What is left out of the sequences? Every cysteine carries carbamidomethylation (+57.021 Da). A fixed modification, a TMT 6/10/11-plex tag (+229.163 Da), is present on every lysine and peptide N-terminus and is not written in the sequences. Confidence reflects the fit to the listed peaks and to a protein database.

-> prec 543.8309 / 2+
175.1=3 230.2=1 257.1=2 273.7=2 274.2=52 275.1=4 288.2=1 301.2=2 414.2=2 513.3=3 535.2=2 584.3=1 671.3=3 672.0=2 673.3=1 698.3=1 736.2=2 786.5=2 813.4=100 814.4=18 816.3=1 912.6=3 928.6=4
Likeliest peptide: AIVANDVR, 99%
Formula: C44[13C]4H84N13[15N]O14 | Mass error: +7.0 ppm | Intensity explained: 88% | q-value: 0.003 | Protein: DNA protection during starvation protein (dps, P0ABT3) | Location: 126-133 | Species: Escherichia coli | Cleavage: one end was not made by the enzyme
Peak annotations: [(175.1, "y1"), (274.2, "y2"), (786.5, "y7"), (414.2, "b2"), (513.3, "b3"), (584.3, "b4"), (698.3, "b5"), (813.4, "b6"), (912.6, "b7"), (257.1, "y2-NH3"), (814.4, "b6 iso1")]

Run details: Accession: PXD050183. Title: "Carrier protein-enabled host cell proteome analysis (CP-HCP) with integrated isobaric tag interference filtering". The biological source of the sample is Escherichia coli. Sample details: strain: DH5-alpha; material: cell lysate digest; medium: LB broth. Digestion: trypsin. Mass spectrometer Orbitrap Fusion, fragmentation CID. Fragment m/z values are accurate only to about 0.5.